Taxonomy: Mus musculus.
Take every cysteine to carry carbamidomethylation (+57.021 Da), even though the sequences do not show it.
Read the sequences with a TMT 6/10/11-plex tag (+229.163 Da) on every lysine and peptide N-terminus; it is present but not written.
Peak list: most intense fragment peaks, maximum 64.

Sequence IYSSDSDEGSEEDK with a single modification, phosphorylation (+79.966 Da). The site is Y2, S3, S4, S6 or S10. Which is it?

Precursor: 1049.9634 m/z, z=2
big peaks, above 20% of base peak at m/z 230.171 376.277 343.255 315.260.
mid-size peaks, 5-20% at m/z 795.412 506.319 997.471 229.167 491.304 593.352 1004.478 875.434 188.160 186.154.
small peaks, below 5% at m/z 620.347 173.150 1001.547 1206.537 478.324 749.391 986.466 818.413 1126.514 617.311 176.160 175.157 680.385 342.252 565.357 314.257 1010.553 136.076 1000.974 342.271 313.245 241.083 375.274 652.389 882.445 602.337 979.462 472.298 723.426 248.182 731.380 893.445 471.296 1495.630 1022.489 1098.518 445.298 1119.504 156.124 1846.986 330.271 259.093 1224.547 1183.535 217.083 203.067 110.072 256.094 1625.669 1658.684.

The ion evidence from b6 at 882.445, b7 at 997.471 and b8 at 1126.514 matches a modified S10 and not a modification on S6. b5 at 795.412, b7 at 997.471 and b8 at 1126.514 can be explained by S10 but not by S4. A fit to b3 at 593.352, b5 at 795.412 and b7 at 997.471 is obtained with S10 and not with S3. S10 is the modified position, so the peptide reads IYSSDSDEGS(ph)EEDK.

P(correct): 0.99
Peak labels: imm. Y (136.076), SD internal (203.067), intact tag (230.171), EE-H2O internal (241.083), EE internal (259.093), a1 (315.260), b1 (343.255), y1 (376.277), a2 (478.324), y2 (491.304), b2 (506.319), a3 (565.357), b3 (593.352), y3-H2O (602.337), y3 (620.347), a4 (652.389), b4 (680.385), y4-H2O (731.380), y4 (749.391), b5 (795.412), y5-H3PO4 (818.413), y6-H3PO4 (875.434), b6 (882.445), b7-H2O (979.462), b7 (997.471), prec-H3PO4^2+ (1000.974), y7-H3PO4 (1004.478), a8 (1098.518), y8-H3PO4 (1119.504), b8 (1126.514), b9 (1183.535), y9-H3PO4 (1206.537), y12-H3PO4 (1495.630), b13-H3PO4 (1625.669), y13-H3PO4 (1658.684)